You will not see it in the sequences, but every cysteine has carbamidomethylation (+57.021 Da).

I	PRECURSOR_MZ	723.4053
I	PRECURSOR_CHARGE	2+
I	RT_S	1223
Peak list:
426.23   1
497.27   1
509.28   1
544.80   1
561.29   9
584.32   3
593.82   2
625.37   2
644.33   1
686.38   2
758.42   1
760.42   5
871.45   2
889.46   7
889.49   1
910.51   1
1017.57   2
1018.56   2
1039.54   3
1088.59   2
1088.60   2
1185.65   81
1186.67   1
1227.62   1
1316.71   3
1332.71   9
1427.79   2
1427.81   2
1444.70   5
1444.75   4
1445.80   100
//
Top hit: LFGQVLDGLLENK [60%] / something unlisted [40%]
Precursor neutral mass: 1444.796 Da
Identified fragments:
- y11-H2O++, 584.32
- b11+, 1185.65
- y12+, 1332.71
- p+, 1445.80

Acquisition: The sample originates from Chryseobacterium nematophagum. The sample: material: culture supernatant (secreted proteins); time: overnight culture; extract: TCA precipitation. Digestion of the proteins employed trypsin. Acquisition was done on timsTOF HT.